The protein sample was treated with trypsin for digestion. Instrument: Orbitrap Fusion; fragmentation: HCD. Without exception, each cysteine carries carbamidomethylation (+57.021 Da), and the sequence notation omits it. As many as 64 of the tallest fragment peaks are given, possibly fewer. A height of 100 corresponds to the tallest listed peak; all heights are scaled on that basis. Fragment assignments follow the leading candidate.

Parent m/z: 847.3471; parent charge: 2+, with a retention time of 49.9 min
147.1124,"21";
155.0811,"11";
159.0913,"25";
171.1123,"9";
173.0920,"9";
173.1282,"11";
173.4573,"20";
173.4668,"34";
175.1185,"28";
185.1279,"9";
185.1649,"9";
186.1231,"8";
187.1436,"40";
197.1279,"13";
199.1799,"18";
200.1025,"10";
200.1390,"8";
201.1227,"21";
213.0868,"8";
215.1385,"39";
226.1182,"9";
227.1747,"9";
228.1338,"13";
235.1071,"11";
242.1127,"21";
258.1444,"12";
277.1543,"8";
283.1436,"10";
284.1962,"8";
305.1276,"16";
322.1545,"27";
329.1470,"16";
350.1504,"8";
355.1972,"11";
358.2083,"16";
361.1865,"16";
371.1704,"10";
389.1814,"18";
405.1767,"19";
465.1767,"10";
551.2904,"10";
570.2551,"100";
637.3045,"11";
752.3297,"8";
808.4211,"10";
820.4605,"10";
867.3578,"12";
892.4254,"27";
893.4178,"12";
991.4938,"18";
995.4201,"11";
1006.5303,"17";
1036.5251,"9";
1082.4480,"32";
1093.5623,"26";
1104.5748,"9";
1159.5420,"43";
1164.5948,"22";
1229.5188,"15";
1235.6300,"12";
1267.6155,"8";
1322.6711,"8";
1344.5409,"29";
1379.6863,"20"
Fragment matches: 175.1185 -> y1, 637.3045 -> y5, 752.3297 -> y6, 867.3578 -> y7, 995.4201 -> y8, 1082.4480 -> y9, 1229.5188 -> y10, 1344.5409 -> y11, 350.1504 -> b2, 465.1767 -> b3, 322.1545 -> a2, 159.0913 -> Imm-W
First choice: WYDFSQDDSNNFR - very strong
Elemental formula: C75H96N20O26; Monoisotopic mass: 1692.6805 Da; Matched intensity: 20%; Backbone bonds with an ion: 8 of 12; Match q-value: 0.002; Neutral mass: 1692.680 Da